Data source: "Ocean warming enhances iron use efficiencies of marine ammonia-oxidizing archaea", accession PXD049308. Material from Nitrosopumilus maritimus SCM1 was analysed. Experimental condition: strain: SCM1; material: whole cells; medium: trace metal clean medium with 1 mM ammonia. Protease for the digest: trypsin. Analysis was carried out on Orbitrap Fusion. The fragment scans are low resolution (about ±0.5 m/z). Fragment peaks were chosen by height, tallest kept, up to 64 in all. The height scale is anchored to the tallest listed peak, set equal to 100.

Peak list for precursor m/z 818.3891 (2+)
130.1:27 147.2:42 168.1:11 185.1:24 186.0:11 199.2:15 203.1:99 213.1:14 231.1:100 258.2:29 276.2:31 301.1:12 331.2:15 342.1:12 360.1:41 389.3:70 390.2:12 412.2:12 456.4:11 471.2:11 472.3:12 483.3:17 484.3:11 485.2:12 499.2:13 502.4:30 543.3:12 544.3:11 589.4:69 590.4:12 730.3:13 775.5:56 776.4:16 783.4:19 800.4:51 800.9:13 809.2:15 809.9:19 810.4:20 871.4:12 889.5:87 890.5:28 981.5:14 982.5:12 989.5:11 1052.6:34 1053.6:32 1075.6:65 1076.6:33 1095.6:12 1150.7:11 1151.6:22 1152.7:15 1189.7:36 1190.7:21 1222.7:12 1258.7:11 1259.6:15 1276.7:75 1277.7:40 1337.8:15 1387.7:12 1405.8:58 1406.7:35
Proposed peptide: TEESNWNWSILEK (prob. 99%)
Modified residues: none; Chemical formula: C73H106N18O25; Calculated monoisotopic mass: 1634.7577 Da; Error: +3.7 ppm; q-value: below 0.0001; Taxon: Nitrosopumilus maritimus; Measured neutral mass: 1634.764 Da
Matched peaks:
130.1 27 unknown
147.2 42 y1
168.1 11 unknown
185.1 24 unknown
186.0 11 unknown
199.2 15 unknown
203.1 99 a2
213.1 14 b2-H2O
231.1 100 b2
258.2 29 y2-H2O
276.2 31 y2
301.1 12 unknown
331.2 15 unknown
342.1 12 b3-H2O
360.1 41 b3
389.3 70 y3
390.2 12 y3 13C
412.2 12 unknown
456.4 11 unknown
471.2 11 unknown
472.3 12 unknown
483.3 17 unknown
484.3 11 unknown
485.2 12 unknown
499.2 13 unknown
502.4 30 y4
543.3 12 b5-H2O
544.3 11 unknown
589.4 69 y5
590.4 12 y5 13C
730.3 13 b6-NH3
775.5 56 y6
776.4 16 y6 13C
783.4 19 unknown
800.4 51 unknown
800.9 13 unknown
809.2 15 unknown
809.9 19 unknown
810.4 20 unknown
871.4 12 unknown
889.5 87 y7
890.5 28 y7 13C
981.5 14 unknown
982.5 12 unknown
989.5 11 unknown
1052.6 34 unknown
1053.6 32 unknown
1075.6 65 y8
1076.6 33 y8 13C
1095.6 12 unknown
1150.7 11 unknown
1151.6 22 unknown
1152.7 15 unknown
1189.7 36 y9
1190.7 21 y9 13C
1222.7 12 unknown
1258.7 11 y10-H2O
1259.6 15 y10-NH3
1276.7 75 y10
1277.7 40 y10 13C
1337.8 15 unknown
1387.7 12 y11-H2O
1405.8 58 y11
1406.7 35 y11 13C